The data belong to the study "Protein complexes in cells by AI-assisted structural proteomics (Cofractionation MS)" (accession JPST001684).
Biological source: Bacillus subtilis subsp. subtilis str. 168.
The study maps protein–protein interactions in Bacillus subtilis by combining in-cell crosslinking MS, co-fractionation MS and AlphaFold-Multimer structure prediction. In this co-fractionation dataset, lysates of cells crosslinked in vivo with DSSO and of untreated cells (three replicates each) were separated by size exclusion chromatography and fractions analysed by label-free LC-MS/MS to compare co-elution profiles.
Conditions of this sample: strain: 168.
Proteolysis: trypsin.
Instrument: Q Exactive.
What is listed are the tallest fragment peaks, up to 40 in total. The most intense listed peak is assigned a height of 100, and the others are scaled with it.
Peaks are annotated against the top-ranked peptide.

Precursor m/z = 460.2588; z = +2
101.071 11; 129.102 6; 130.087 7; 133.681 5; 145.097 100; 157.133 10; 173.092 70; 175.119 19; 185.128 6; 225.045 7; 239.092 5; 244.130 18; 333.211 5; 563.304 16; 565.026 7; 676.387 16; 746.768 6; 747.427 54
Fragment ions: y1-18 129.102, y1-17 130.087, a2 145.097, internal AL-28 157.133, b2 173.092, internal AL 185.128, b3 244.130, y3 333.211, y5 563.304, y6 676.387, y7 747.427
Candidate: TAALTESVK 99%
Chemical formula: C39H70N10O15
Intensity explained: 84%
Protein match: Membrane protein insertase MisCB (misCB, P54544)
Residues: 267-275
Protein's organism: Bacillus subtilis
Order not shown by the fragments: T1-A2, T5-E6, S7-K9